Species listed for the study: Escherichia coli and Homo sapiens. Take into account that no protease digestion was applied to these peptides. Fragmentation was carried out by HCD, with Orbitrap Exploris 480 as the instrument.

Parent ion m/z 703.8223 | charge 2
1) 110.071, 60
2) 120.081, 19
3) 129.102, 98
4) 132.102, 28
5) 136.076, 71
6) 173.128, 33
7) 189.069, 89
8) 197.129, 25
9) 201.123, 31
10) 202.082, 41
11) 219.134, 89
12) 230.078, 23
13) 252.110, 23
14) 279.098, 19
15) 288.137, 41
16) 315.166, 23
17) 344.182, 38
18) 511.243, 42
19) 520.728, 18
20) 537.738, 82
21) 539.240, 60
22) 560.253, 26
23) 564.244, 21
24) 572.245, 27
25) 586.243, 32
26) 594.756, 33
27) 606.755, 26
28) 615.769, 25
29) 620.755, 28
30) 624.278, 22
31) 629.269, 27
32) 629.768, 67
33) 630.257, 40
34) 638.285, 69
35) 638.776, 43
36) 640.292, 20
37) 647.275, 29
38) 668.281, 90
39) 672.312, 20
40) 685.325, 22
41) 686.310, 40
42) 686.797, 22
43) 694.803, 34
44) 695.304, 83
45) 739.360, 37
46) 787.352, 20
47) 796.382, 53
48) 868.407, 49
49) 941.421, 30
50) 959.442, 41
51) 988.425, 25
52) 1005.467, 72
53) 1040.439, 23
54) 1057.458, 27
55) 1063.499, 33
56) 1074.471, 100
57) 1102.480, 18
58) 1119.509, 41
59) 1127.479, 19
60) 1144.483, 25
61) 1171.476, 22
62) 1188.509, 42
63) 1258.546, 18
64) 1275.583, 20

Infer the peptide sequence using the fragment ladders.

The uncharged mass of the precursor at m/z 703.8223 (2+) is 1405.630 Da.

Beginning at water plus a proton (19.018), read the y ions from the C-terminus:
y1 132.102: +113.084 = L/I
y2 219.134: +87.032 = S
y ion 739.360: +520.226 = a gap (residues unknown)
y ion 868.407: +129.047 = E
y ion 1005.467: +137.060 = H
y ion 1119.509: +114.042 = N
y ion 1275.583: +156.074 = a gap (could be G + V, in either order)
MH+ minus the last y ion: 131.05 = M

The b series goes from the N-terminus, and its starting value is a proton (1.007):
b2 189.069: +188.062 = a gap (could be G + M, or S + T, in either order)
b3 288.137: +99.068 = V
b5 539.240: +251.103 = a gap (could be H + N, in either order)
b6 668.281: +129.041 = E
b7 796.382: +128.101 = K
b8 959.442: +163.060 = Y
b9 1074.471: +115.029 = D
b10 1188.509: +114.038 = N
Last b ion to MH+ minus water: 200.12 = a gap (could be L/I + S, or T + V, in either order)

Across the two ladders, b 189.069 to the complement of y 1275.583: 57.01 = G

The spectrum is assigned to MGVNHEKYDNSL, calculated mass 1405.630 Da. Caveat: nothing in these steps tells L from I.

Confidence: 0.99
Assignments: y_1 132.102, y_2 219.134, y_6 739.360, y_7 868.407, y_8 1005.467, y_9 1119.509, y_9^2+ 560.253, y_11 1275.583, b_2 189.069, b_3 288.137, b_5 539.240, b_6 668.281, b_7 796.382, b_8 959.442, b_9 1074.471, b_9^2+ 537.738, b_10 1188.509, b_10^2+ 594.756, y_2-H2O 201.123, y_3-H2O 315.166, y_9-NH3 1102.480, b_8-H2O 941.421, b_10-NH3 1171.476, b_10-NH3^2+ 586.243, b_11-H2O^2+ 629.269, b_11-NH3^2+ 629.768, a_5 511.243, a_6 640.292, prec-NH3^2+ 695.304, internal-NS 202.082, internal-DN 230.078, internal-NH 252.110, internal-YD 279.098, Imm-H 110.071, Imm-Y 136.076